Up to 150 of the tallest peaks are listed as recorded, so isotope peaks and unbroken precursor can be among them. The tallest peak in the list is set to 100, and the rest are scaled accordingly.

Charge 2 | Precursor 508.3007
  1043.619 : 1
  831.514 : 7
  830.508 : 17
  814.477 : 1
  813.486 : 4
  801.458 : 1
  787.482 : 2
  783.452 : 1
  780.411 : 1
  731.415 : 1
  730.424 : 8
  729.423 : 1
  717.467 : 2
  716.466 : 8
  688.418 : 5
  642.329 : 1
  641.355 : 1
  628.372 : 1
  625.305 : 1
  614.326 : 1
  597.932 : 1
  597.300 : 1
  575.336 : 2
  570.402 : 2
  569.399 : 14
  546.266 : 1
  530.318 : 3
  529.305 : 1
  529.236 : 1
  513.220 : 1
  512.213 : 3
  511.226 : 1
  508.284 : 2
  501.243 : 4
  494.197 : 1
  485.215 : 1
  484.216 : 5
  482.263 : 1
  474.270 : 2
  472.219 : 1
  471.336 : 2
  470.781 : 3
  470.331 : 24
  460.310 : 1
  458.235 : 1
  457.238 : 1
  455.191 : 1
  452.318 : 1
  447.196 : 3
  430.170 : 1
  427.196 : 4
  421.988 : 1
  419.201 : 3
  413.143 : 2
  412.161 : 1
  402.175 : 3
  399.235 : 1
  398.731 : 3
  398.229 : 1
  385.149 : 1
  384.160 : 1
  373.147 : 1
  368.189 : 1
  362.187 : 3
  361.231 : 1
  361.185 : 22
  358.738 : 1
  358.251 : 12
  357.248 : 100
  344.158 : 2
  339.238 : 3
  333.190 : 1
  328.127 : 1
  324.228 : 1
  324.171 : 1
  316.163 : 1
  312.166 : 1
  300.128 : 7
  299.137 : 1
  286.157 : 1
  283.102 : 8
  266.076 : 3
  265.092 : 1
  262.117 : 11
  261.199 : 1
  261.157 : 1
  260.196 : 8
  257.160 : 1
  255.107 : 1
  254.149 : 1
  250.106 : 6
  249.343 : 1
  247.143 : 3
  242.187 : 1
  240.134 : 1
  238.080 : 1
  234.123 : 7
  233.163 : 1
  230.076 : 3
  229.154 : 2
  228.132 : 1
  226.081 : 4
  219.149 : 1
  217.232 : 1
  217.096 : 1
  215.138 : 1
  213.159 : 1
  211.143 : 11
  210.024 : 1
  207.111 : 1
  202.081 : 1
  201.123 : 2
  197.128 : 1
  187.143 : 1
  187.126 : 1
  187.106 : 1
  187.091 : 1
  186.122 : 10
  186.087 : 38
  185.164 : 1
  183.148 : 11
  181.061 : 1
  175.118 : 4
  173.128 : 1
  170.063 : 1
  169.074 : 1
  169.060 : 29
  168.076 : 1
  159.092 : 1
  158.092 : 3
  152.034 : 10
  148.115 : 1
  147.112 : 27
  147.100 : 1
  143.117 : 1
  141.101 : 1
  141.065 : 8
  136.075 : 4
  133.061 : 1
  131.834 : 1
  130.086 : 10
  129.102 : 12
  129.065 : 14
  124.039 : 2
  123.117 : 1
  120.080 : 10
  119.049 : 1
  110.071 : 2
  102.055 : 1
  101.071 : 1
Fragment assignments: 147.112 y1 | 260.196 y2 | 357.248 y3 | 470.331 y4 | 569.399 y5 | 716.466 y6 | 358.738 y6++ | 830.508 y7 | 186.087 b2 | 300.128 b3 | 447.196 b4 | 546.266 b5 | 129.102 y1-H2O | 130.086 y1-NH3 | 242.187 y2-H2O | 339.238 y3-H2O | 452.318 y4-H2O | 813.486 y7-NH3 | 168.076 b2-H2O | 169.060 b2-NH3 | 283.102 b3-NH3 | 430.170 b4-NH3 | 529.236 b5-NH3 | 158.092 a2 | 419.201 a4 | 183.148 int IP-CO | 185.164 int VI-CO | 211.143 int IP | 213.159 int VI | 219.149 int FV-CO | 234.123 int NF-CO | 247.143 int FV | 262.117 int NF | 324.228 int IPL | 361.185 int NFV | 474.270 int NFVI | 101.071 imm Q | 120.080 imm F | 148.115 y1 isotope | 170.063 b2-NH3 isotope | 187.091 b2 isotope | 261.199 y2 isotope | 358.251 y3 isotope | 362.187 int NFV isotope | 471.336 y4 isotope | 570.402 y5 isotope | 717.467 y6 isotope | 831.514 y7 isotope
Putative peptide: GQNFVIPLK
Confidence: 99%
Modifications: none
Chemical formula: C48H78N12O12
Precursor error: +0.6 ppm
Bond coverage: 7 of 8
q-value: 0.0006
Organism: Dictyostelium discoideum
Precursor neutral mass: 1014.587 Da

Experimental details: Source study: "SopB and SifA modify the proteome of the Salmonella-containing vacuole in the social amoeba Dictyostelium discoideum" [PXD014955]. The study covers Dictyostelium discoideum and Salmonella enterica subsp. enterica serovar Typhimurium str. 14028S. Peptides were generated by digestion with trypsin. Instrument used: Q Exactive. Fragmentation used: HCD.